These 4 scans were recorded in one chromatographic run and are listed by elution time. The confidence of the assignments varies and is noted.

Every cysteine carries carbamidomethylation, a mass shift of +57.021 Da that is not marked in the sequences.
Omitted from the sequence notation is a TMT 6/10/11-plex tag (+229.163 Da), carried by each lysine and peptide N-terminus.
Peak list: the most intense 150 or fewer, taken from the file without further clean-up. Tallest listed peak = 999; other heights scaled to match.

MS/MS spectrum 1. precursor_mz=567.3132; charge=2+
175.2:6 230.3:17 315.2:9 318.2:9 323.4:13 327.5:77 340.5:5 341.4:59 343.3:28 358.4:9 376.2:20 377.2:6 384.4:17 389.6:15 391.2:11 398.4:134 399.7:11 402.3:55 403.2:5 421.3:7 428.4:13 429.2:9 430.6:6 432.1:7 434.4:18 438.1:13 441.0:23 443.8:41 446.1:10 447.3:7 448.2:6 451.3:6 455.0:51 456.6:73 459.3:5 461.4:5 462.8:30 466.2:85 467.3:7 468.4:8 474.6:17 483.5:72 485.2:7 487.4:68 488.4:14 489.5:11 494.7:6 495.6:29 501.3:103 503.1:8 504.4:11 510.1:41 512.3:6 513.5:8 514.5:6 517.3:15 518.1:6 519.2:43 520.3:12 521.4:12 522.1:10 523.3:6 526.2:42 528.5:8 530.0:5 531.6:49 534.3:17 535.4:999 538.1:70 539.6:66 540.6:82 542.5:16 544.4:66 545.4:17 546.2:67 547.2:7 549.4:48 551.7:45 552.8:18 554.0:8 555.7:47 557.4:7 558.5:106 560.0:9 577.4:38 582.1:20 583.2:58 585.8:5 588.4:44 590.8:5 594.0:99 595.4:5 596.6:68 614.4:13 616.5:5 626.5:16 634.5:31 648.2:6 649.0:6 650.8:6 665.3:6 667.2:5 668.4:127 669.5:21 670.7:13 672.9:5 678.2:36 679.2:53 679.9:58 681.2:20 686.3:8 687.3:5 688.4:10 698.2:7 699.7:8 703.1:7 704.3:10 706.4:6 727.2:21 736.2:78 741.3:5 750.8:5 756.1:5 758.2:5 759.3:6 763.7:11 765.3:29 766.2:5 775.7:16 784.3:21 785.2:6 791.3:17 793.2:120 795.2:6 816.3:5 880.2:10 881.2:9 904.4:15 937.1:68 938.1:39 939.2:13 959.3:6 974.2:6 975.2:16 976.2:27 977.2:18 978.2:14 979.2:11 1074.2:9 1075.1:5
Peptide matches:
* LIPDGM[Oxidation]SR, probability 0.80
Observed mass: 1132.612 Da
Peak assignments:
343.3: b1
466.2: y4
467.3: y4 isotope
535.4: b3-18
558.5: parent-18^2+
668.4: b4
669.5: b4 isotope
678.2: y6

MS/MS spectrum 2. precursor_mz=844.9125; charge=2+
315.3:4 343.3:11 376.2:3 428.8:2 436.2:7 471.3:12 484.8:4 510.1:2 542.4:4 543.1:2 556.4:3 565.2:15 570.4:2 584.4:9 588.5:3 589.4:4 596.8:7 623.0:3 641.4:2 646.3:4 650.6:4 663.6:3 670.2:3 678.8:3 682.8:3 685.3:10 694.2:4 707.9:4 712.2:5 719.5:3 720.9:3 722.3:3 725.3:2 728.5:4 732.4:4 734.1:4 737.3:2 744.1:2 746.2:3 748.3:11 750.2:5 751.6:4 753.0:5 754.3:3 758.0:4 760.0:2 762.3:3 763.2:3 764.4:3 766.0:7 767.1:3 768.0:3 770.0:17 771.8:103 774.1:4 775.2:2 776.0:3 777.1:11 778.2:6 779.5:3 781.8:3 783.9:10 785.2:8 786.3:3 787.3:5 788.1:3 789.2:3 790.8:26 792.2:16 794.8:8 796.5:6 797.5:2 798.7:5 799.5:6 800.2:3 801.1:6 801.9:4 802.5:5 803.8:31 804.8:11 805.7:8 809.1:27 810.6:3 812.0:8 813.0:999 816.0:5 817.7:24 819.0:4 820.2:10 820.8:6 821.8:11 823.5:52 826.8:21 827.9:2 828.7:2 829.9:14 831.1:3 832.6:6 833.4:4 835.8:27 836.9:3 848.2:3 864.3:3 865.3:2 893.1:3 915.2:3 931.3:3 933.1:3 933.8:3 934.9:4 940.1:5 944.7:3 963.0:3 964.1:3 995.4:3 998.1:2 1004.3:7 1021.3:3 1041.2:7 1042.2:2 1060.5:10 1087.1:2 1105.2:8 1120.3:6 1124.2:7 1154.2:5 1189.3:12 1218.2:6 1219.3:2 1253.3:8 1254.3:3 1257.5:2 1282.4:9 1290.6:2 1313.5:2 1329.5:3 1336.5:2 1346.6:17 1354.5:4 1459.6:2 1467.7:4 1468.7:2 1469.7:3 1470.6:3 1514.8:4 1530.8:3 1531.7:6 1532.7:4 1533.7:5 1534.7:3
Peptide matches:
* LQLTYM[Oxidation]EETCR, probability 0.90
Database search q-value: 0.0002 | Observed mass: 1687.810 Da
Peak assignments:
835.8: parent-18^2+

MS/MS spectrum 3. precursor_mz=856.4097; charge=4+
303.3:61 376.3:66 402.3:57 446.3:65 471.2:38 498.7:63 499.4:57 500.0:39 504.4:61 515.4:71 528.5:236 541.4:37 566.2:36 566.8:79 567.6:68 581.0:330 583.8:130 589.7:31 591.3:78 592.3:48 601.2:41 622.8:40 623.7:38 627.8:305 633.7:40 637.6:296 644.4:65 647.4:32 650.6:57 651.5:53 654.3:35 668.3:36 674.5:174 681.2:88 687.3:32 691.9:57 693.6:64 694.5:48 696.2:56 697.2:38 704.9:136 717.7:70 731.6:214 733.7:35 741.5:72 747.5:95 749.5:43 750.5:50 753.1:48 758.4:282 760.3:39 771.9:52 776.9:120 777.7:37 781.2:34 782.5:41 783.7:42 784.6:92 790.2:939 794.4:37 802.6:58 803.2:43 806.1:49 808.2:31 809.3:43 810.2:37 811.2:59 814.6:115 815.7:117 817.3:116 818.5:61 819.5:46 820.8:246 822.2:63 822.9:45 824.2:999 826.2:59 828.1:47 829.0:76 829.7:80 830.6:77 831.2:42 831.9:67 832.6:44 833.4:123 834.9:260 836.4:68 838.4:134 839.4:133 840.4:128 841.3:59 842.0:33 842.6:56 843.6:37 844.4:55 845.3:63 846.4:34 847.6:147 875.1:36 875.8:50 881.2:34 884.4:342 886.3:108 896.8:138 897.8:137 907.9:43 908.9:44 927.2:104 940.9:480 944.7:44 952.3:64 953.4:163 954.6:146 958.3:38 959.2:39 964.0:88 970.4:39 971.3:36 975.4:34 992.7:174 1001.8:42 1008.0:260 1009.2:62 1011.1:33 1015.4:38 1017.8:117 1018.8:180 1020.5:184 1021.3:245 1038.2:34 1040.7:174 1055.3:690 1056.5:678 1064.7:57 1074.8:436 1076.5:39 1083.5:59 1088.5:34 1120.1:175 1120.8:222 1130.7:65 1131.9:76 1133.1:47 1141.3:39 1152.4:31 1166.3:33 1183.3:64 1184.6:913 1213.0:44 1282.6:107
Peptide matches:
* FEFQPHM[Oxidation]GDM[Oxidation]ASQLCAQQPVQSELVQR, probability 0.99
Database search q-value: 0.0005 | Observed mass: 3421.610 Da
Peak assignments:
303.3: y2
402.3: y3
515.4: y4
528.5: y9^2+
644.4: y5
731.6: y6
776.9: b11^2+
884.4: b13^2+
940.9: b14^2+
1015.4: b6
1021.3: b15^2+
1055.3: y9
1120.8: b17^2+
1184.6: b18^2+
1282.6: b20^2+

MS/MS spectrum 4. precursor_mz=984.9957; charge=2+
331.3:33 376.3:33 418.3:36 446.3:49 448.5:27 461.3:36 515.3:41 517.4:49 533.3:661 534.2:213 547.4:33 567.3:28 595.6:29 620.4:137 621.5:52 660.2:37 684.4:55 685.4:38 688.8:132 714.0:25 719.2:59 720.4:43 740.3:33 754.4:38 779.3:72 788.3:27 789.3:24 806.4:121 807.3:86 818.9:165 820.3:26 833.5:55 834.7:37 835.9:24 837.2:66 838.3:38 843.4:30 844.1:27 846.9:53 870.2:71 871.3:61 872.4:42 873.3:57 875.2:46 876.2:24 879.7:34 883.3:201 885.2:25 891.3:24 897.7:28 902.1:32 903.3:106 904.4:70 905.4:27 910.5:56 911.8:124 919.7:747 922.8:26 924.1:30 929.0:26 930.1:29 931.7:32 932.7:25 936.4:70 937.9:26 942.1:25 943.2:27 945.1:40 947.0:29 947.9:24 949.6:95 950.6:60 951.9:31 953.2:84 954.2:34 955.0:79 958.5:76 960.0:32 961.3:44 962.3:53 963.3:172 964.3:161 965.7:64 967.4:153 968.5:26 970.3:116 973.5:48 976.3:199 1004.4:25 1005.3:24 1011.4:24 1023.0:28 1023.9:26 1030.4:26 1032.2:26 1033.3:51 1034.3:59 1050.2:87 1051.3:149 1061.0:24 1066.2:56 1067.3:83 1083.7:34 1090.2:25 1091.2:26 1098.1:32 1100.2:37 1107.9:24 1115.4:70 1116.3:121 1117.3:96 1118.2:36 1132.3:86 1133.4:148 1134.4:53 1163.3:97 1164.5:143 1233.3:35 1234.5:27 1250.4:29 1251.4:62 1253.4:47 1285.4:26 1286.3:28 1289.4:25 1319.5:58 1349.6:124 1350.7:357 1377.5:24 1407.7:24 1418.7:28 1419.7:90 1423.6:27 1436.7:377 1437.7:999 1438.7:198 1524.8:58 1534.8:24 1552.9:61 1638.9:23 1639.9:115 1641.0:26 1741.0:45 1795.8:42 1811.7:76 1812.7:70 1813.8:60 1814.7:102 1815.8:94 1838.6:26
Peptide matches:
* TSDSPWFLSGSETLGR, probability 0.99
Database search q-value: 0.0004 | Observed mass: 1967.977 Da
Peak assignments:
331.3: b1
418.3: b2
446.3: y4
515.3: b3-18
533.3: b3
534.2: b3 isotope
620.4: b4
621.5: b4 isotope
788.3: y8-18
806.4: y8
903.3: b6
904.4: b6 isotope
919.7: y9
976.3: parent-18^2+
1349.6: y12
1418.7: y13-18
1419.7: y13-17
1436.7: y13
1638.9: y15

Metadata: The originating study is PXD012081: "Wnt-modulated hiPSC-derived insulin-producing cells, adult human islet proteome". This sample is of Homo sapiens origin. Experimental condition: run type: fraction series; material: hiPSC-derived pancreatic endocrine cells and adult pancreatic islets (mixed in TMT pool); extract: basic pH reversed-phase peptide fraction. The peptides result from digestion with trypsin. The measurements used Orbitrap Fusion as the mass spectrometer and CID for fragmentation. Fragment masses are of low resolution, good to about 0.5 m/z.